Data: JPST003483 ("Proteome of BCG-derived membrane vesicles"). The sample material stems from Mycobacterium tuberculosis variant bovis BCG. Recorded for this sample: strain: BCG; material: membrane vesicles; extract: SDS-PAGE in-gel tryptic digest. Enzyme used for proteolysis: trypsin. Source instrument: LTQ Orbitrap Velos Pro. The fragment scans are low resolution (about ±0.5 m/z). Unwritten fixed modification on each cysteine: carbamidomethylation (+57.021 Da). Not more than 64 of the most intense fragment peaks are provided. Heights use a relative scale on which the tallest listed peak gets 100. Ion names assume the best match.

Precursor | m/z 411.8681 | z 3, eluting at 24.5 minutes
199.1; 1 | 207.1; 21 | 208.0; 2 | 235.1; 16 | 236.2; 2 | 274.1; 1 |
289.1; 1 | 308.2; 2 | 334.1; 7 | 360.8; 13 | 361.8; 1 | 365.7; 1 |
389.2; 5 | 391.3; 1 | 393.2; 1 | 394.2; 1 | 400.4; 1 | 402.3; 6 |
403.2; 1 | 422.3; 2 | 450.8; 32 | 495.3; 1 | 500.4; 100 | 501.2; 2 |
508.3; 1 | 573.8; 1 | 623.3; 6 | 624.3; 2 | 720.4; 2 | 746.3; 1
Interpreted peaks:
308.2 → y5^2+
450.8 → y8^2+ +GLD
500.4 → y9^2+ +V
235.1 → b2 +SF
207.1 → a2
First choice: SFVGLDSHESR
Confidence: 0.99
Molecular formula: C52H80N16O19 | Explained intensity: 73% | Cleavages seen: 3 of 10 | Precursor neutral mass: 1232.582 Da | Order taken from the database: S1-F2, G4-D6, S7-R11